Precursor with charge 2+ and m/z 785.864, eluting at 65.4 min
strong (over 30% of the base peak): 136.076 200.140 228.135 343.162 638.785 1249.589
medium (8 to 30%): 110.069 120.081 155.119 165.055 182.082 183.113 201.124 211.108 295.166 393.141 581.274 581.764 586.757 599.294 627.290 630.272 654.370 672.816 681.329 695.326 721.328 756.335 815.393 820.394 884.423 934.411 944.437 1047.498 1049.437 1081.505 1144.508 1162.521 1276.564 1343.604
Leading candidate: NLDFHEKYNDLY 99%
Formula: C72H99N17O23
Calculated mass: 1569.7100 Da
Matched intensity: 69%
Bonds covered: 10 of 11
Protein: Prolyl 3-hydroxylase OGFOD1 (OGFOD1, Q8N543)
Protein's organism: Homo sapiens
Precursor neutral mass: 1569.713 Da
Order taken from the database: N1-L2
Annotated peaks:
ion	m/z
immonium H	110.07
immonium F	120.08
immonium Y	136.08
y1	182.08
a2	200.14
b2-NH3	211.11
b2	228.14
y2	295.17
b3	343.16
internal YND	393.14
b9++	581.27
a5	599.29
b5	627.29
b10-NH3++	630.27
b10++	638.79
b11++	695.33
b6	756.34
y6	815.39
b7	884.42
y7	944.44
b8	1047.50
y8	1081.51
b9-NH3	1144.51
b10	1276.56
y10	1343.60

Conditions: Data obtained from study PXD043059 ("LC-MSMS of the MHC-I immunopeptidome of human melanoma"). Organism(s): Homo sapiens. Recorded for this sample: extract: MHC class I immunoprecipitated peptides. The analysis was done without digesting the sample with a protease. Note that the instrument was orbitrap.